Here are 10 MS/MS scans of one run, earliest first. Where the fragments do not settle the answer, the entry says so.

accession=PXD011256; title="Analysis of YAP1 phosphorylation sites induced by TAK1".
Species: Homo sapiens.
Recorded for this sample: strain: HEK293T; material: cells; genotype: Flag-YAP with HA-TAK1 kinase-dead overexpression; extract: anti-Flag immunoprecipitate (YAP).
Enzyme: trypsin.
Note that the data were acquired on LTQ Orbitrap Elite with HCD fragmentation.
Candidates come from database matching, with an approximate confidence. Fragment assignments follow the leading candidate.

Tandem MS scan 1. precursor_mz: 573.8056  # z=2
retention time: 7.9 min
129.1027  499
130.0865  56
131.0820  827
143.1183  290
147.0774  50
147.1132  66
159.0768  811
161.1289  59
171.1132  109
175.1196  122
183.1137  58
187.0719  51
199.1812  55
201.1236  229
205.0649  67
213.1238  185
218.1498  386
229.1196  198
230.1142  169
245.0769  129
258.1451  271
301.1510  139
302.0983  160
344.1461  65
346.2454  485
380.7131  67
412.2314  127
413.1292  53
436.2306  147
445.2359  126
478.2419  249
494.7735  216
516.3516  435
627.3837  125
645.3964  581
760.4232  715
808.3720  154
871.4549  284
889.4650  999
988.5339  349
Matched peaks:
m/z 161.1289: y1
m/z 218.1498: y2
m/z 346.2454: y3
m/z 516.3516: y5
m/z 645.3964: y6
m/z 760.4232: y7
m/z 380.7131: y7++
m/z 889.4650: y8
m/z 445.2359: y8++
m/z 988.5339: y9
m/z 494.7735: y9++
m/z 159.0768: b2
m/z 258.1451: b3
m/z 143.1183: y1-H2O
m/z 201.1236: y2-NH3
m/z 627.3837: y6-H2O
m/z 871.4549: y8-H2O
m/z 436.2306: y8-H2O++
m/z 131.0820: a2
m/z 171.1132: internal AV
m/z 187.0719: internal EG
m/z 229.1196: internal VE
m/z 245.0769: internal ED
m/z 302.0983: internal DEG
m/z 344.1461: internal VED
Peptide matches:
- SAVEDEGLKGK(+14.02) - 20%
- SAVEDEGLK(+14.02)GK - 20%
These differ only in where the modification sits.

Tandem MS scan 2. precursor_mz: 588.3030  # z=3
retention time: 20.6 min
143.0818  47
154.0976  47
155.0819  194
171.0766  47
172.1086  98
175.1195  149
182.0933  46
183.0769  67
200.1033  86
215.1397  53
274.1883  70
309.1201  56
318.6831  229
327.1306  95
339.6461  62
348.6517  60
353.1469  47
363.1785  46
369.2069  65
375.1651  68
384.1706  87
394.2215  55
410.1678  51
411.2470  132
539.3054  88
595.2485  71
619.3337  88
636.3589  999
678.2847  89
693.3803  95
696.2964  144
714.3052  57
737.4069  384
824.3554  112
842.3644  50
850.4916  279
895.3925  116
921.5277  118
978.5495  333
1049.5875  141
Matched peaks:
m/z 175.1195: y1
m/z 274.1883: y2
m/z 411.2470: y3
m/z 539.3054: y4
m/z 636.3589: y5
m/z 318.6831: y5++
m/z 737.4069: y6
m/z 369.2069: y6++
m/z 850.4916: y7
m/z 921.5277: y8
m/z 978.5495: y9
m/z 1049.5875: y10
m/z 200.1033: b2
m/z 714.3052: b8
m/z 842.3644: b10
m/z 394.2215: y3-NH3
m/z 619.3337: y5-NH3
m/z 182.0933: b2-H2O
m/z 183.0769: b2-NH3
m/z 353.1469: b4-NH3
m/z 595.2485: b7-H2O
m/z 696.2964: b8-H2O
m/z 824.3554: b10-H2O
m/z 895.3925: b11-H2O
m/z 172.1086: a2
m/z 143.0818: internal ST(-18.01)-CO
m/z 171.0766: internal ST(-18.01)
m/z 215.1397: internal LT
m/z 327.1306: internal T(-18.01)DAG
m/z 363.1785: internal PQH
Peptide matches:
- QAST(-18.01)DAGTAGALTPQHVR - 40%
- QAS(-18.01)TDAGTAGALTPQHVR - 30%
- QASTD(-18.01)AGTAGALTPQHVR - 10%
These differ only in where the modification sits.
Species: Homo sapiens

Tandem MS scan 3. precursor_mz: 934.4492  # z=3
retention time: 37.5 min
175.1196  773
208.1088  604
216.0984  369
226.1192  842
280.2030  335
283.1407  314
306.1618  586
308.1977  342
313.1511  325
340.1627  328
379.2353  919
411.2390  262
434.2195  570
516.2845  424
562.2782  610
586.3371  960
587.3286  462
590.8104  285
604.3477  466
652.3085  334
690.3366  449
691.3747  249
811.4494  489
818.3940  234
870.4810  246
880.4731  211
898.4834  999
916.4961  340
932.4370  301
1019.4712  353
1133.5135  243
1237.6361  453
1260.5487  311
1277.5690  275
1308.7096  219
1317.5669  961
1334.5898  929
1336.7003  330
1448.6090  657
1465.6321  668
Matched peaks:
m/z 175.1196: y1
m/z 306.1618: y2
m/z 434.2195: y3
m/z 562.2782: y4
m/z 690.3366: y5
m/z 818.3940: y6
m/z 932.4370: y7
m/z 1019.4712: y8
m/z 1133.5135: y9
m/z 1277.5690: y11
m/z 1334.5898: y12
m/z 1465.6321: y13
m/z 226.1192: b2
m/z 604.3477: b6
m/z 898.4834: b9
m/z 1237.6361: b13
m/z 1336.7003: b14
m/z 1260.5487: y11-NH3
m/z 1317.5669: y12-NH3
m/z 1448.6090: y13-NH3
m/z 208.1088: b2-H2O
m/z 516.2845: b5-NH3
m/z 586.3371: b6-H2O
m/z 811.4494: b8-H2O
m/z 880.4731: b9-H2O
m/z 870.4810: a9
m/z 1308.7096: a14
m/z 283.1407: internal PQG
m/z 308.1977: internal PPL
m/z 340.1627: internal PQGG
m/z 379.2353: internal PPLA
Peptide matches:
- QPPPLAPQS(-18.01)PQGGVMGGSNSNQQQQMR - 85%
Modifications: dehydration on S9
Elemental formula: C115H185N39O39S2
Intensity explained: 84%
Bonds covered: 16 of 26
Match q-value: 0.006
Species: Homo sapiens

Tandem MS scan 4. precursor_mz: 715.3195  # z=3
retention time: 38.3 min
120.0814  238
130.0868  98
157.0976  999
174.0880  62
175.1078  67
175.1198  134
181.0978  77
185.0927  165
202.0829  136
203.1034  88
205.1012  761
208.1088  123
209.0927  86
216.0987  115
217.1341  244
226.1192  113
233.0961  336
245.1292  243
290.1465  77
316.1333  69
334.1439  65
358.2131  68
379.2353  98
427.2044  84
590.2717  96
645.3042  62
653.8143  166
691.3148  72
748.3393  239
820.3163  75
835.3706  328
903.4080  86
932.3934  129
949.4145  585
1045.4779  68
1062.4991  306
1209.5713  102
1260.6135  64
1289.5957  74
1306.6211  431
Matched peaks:
m/z 175.1198: y1
m/z 290.1465: y2
m/z 427.2044: y3
m/z 590.2717: y4
m/z 691.3148: y5
m/z 748.3393: y6
m/z 835.3706: y7
m/z 949.4145: y8
m/z 1062.4991: y9
m/z 1209.5713: y10
m/z 1306.6211: y11
m/z 653.8143: y11++
m/z 233.0961: b2
m/z 334.1439: b3
m/z 932.3934: y8-NH3
m/z 1045.4779: y9-NH3
m/z 1289.5957: y11-NH3
m/z 645.3042: y11-NH3++
m/z 316.1333: b3-H2O
m/z 820.3163: b8-H2O
m/z 205.1012: a2
m/z 174.0880: internal NS-CO
m/z 175.1078: internal TT-CO
m/z 185.0927: internal TT-H2O
m/z 202.0829: internal NS
m/z 203.1034: internal TT
m/z 216.0987: internal TN
m/z 217.1341: internal PF-CO
m/z 245.1292: internal PF
m/z 358.2131: internal PFL
m/z 120.0814: imm F
Peptide matches:
- TMTTNSSDPFLNSGTYHS(+27.99)R - 90%
Modifications: formylation on S18
Elemental formula: C89H134N26O34S
Intensity explained: 77%
Bonds covered: 13 of 18
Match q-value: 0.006
Species: Homo sapiens

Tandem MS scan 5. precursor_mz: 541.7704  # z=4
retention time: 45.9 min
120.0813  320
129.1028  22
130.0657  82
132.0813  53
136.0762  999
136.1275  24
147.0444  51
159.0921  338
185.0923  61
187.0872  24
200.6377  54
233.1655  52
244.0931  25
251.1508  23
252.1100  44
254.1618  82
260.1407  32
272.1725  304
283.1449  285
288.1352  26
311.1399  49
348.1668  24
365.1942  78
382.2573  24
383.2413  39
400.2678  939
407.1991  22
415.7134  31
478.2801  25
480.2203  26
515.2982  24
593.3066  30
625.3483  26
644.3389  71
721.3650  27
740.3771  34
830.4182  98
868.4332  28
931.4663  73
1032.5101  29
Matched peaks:
m/z 400.2678: y3
m/z 200.6377: y3++
m/z 515.2982: y4
m/z 644.3389: y5
m/z 830.4182: y6
m/z 415.7134: y6++
m/z 931.4663: y7
m/z 1032.5101: y8
m/z 311.1399: b2
m/z 129.1028: y1-H2O
m/z 382.2573: y3-H2O
m/z 383.2413: y3-NH3
m/z 407.1991: y6-NH3++
m/z 283.1449: a2
m/z 244.0931: internal DQ
m/z 251.1508: internal HI
m/z 252.1100: internal NH
m/z 254.1618: internal PR
m/z 260.1407: internal TW-CO
m/z 288.1352: internal TW
m/z 365.1942: internal LNH
m/z 478.2801: internal LNHI
m/z 480.2203: internal NHID
m/z 120.0813: imm F
m/z 136.0762: imm Y
m/z 159.0921: imm W
Peptide matches:
- YFLNHIDQTTTWQ(+0.98)DPRK - 90%
Modifications: deamidation on Q13
Elemental formula: C98H142N26O30
Intensity explained: 82%
Bonds covered: 7 of 16
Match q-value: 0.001
Species: Homo sapiens

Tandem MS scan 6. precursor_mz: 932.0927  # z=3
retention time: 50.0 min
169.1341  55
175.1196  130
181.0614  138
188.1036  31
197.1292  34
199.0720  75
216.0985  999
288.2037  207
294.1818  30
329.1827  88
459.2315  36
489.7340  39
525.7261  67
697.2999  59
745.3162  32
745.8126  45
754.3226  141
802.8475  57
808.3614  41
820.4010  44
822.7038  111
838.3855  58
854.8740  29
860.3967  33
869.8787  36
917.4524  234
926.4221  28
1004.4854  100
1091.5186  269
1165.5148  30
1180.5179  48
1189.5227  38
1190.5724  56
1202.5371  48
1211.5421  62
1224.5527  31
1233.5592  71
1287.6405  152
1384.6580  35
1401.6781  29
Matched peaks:
m/z 175.1196: y1
m/z 288.2037: y2
m/z 820.4010: y7
m/z 917.4524: y8
m/z 459.2315: y8++
m/z 1004.4854: y9
m/z 1091.5186: y10
m/z 1287.6405: y12
m/z 1401.6781: y13
m/z 1233.5592: y23++
m/z 822.7038: y23+++
m/z 860.3967: y24+++
m/z 216.0985: b2
m/z 329.1827: b3
m/z 1384.6580: y13-NH3
m/z 1224.5527: y23-H2O++
m/z 199.0720: b2-NH3
m/z 188.1036: a2
m/z 926.4221: p-NH3+++
m/z 169.1341: internal PV-CO
m/z 197.1292: internal PV
Peptide matches:
- SQLPTLEQDGGTQNPVSSPGMSQELR and a calcium ion in place of two protons (+37.947 Da), position not fixed by the fragments - 40%

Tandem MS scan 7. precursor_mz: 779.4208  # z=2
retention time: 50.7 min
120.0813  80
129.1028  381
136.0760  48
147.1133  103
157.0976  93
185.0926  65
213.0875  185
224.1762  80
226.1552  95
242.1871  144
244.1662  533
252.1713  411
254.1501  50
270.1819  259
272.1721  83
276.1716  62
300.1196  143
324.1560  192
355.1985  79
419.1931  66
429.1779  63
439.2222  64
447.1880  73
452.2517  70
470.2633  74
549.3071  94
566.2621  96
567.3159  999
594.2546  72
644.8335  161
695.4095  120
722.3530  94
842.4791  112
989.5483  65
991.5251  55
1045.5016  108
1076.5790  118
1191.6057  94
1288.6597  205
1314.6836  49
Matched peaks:
m/z 147.1133: y1
m/z 244.1662: y2
m/z 470.2633: y4
m/z 567.3159: y5
m/z 695.4095: y6
m/z 842.4791: y7
m/z 989.5483: y8
m/z 1076.5790: y9
m/z 1191.6057: y10
m/z 1288.6597: y11
m/z 644.8335: y11++
m/z 157.0976: b1
m/z 270.1819: b2
m/z 991.5251: b8
m/z 1314.6836: b11
m/z 226.1552: y2-H2O
m/z 355.1985: y3-H2O
m/z 452.2517: y4-H2O
m/z 549.3071: y5-H2O
m/z 252.1713: b2-H2O
m/z 129.1028: a1
m/z 242.1871: a2
m/z 185.0926: internal PD-CO
m/z 213.0875: internal PD
m/z 276.1716: internal FK
m/z 300.1196: internal PDS
m/z 324.1560: internal PPE
m/z 447.1880: internal PDSF
m/z 594.2546: internal PDSFF
m/z 722.3530: internal PDSFFK
m/z 120.0813: imm F
Peptide matches:
- (+27.99)-KLPDSFFKPPEPK - 50%
- K(+27.99)LPDSFFKPPEPK - 35%
These differ only in where the modification sits.
Species: Homo sapiens

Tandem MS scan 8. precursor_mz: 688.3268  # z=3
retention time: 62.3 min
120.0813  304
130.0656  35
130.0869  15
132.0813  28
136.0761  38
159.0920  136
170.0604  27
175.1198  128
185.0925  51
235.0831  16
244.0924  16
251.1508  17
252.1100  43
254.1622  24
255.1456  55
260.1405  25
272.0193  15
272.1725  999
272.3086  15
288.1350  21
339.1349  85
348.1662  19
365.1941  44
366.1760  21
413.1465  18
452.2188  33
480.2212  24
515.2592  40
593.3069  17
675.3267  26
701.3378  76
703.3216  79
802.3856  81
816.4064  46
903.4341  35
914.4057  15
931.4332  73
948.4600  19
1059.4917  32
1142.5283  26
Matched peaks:
m/z 175.1198: y1
m/z 272.1725: y2
m/z 515.2592: y4
m/z 701.3378: y5
m/z 802.3856: y6
m/z 903.4341: y7
m/z 339.1349: b2
m/z 452.2188: b3
m/z 703.3216: b5
m/z 816.4064: b6
m/z 931.4332: b7
m/z 1059.4917: b8
m/z 254.1622: y2-H2O
m/z 255.1456: y2-NH3
m/z 914.4057: b7-NH3
m/z 1142.5283: b9-H2O
m/z 675.3267: a5
m/z 244.0924: internal DQ
m/z 251.1508: internal HI
m/z 252.1100: internal NH
m/z 260.1405: internal TW-CO
m/z 288.1350: internal TW
m/z 365.1941: internal LNH
m/z 366.1760: internal HID
m/z 480.2212: internal NHID
m/z 120.0813: imm F
m/z 136.0761: imm Y
m/z 159.0920: imm W
Peptide matches:
- (+27.99)-YFLNHIDQTTTWQDPR - 90%
Modifications: formylation on the N-terminus
Elemental formula: C93H131N25O29
Intensity explained: 90%
Bonds covered: 12 of 15
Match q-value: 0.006
Species: Homo sapiens

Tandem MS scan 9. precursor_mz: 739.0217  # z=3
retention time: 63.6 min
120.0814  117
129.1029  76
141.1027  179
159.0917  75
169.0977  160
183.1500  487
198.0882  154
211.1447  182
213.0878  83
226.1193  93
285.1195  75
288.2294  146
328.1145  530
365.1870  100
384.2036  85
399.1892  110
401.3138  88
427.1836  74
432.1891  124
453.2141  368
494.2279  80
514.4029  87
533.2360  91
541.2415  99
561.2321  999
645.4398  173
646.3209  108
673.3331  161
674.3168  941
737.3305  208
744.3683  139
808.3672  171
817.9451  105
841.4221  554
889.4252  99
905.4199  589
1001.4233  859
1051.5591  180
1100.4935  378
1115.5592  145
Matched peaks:
m/z 365.1870: y3
m/z 494.2279: y4
m/z 737.3305: y6
m/z 808.3672: y7
m/z 905.4199: y8
m/z 453.2141: y8++
m/z 1115.5592: y10
m/z 1001.4233: b9
m/z 1100.4935: b10
m/z 129.1029: y1-H2O
m/z 673.3331: y6-CH4SO
m/z 744.3683: y7-CH4SO
m/z 841.4221: y8-CH4SO
m/z 1051.5591: y10-CH4SO
m/z 198.0882: b2-H2O
m/z 285.1195: b3-H2O
m/z 432.1891: b4-H2O
m/z 561.2321: b5-H2O
m/z 674.3168: b6-H2O
m/z 141.1027: internal PA-CO
m/z 169.0977: internal PA
m/z 183.1500: internal IP-CO
m/z 211.1447: internal IP
m/z 213.0878: internal PD
m/z 226.1193: internal PAG
m/z 541.2415: internal PAGWE
m/z 120.0814: imm F
m/z 159.0917: imm W
Peptide matches:
- QSSFEIPDD(-18.01)VPLPAGWEM(+15.99)AK - 30%
- QSSFEIPD(-18.01)DVPLPAGWEM(+15.99)AK - 30%
- QSS(-18.01)FEIPDDVPLPAGWEM(+15.99)AK - 10%
- QSSFE(-18.01)IPDDVPLPAGWEM(+15.99)AK - 10%
These differ only in where the modification sits.

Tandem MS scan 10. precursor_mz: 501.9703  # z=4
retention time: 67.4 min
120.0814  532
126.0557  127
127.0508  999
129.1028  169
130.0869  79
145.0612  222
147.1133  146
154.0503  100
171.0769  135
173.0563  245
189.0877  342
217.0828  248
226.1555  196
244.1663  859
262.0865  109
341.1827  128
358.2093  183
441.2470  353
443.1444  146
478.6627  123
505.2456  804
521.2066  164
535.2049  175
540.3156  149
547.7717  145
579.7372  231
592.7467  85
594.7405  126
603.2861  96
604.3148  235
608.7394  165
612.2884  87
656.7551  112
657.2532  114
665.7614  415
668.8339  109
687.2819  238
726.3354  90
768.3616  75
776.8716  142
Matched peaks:
m/z 147.1133: y1
m/z 244.1663: y2
m/z 358.2093: y3
m/z 505.2456: y4
m/z 604.3148: y5
m/z 173.0563: b2
m/z 129.1028: y1-H2O
m/z 130.0869: y1-NH3
m/z 226.1555: y2-H2O
m/z 341.1827: y3-NH3
m/z 441.2470: y4-CH4SO
m/z 540.3156: y5-CH4SO
m/z 145.0612: a2
m/z 120.0814: imm F
Peptide matches:
- GDSETDLEALFNAVM(+15.99)NPK and a calcium ion in place of two protons (+37.947 Da), position not fixed by the fragments - 40%